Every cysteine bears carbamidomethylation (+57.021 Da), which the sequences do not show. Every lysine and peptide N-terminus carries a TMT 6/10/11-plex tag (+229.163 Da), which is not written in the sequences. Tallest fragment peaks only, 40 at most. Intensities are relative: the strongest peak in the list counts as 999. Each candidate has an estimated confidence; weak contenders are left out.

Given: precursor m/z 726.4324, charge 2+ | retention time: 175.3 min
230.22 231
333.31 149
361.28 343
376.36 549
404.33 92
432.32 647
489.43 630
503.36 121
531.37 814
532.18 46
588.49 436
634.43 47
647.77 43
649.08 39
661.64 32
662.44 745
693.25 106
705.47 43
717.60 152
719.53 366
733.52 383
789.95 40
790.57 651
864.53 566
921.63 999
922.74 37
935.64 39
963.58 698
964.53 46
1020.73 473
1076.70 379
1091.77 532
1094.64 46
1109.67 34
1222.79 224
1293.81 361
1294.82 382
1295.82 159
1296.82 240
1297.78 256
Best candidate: MAVMAMVIK
Estimated probability: 99%
Elemental formula: C59[13C]8H120N12[15N]2O14S3; Calculated mass: 1450.8480 Da; Error: +1.6 ppm; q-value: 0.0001; From protein: 5'-deoxynucleotidase HDDC2 (HDDC2, Q7Z4H3); Location: 53-61; Taxon: Homo sapiens; Neutral mass: 1450.850 Da; Residues whose order the peaks leave open: none
Marked peaks:
m/z 333.31: a1
m/z 361.28: b1
m/z 376.36: y1
m/z 404.33: a2
m/z 432.32: b2
m/z 489.43: y2
m/z 503.36: a3
m/z 531.37: b3
m/z 532.18: b3 M+1
m/z 588.49: y3
m/z 634.43: a4
m/z 662.44: b4
m/z 705.47: a5
m/z 717.60: p-H2O++
m/z 719.53: y4
m/z 733.52: b5
m/z 790.57: y5
m/z 864.53: b6
m/z 921.63: y6
m/z 922.74: y6 M+1
m/z 935.64: a7
m/z 963.58: b7
m/z 964.53: b7 M+1
m/z 1020.73: y7
m/z 1076.70: b8
m/z 1091.77: y8

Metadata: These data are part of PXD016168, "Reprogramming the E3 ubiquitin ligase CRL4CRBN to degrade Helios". The sample originates from Homo sapiens. Recorded for this sample: run type: fraction series; strain: Jurkat; material: cells; health: T-cell acute lymphoblastic leukemia cell line; time: 4 hours; tmt channels: vehicle (DMSO) x3, ALV1 1 µM, ALV2 1 µM; fraction: 8. Enzyme used for proteolysis: trypsin. The peptide ions were fragmented by CID; the mass spectrometer was Orbitrap Fusion Lumos. Expect fragment mass errors of up to 0.5 m/z.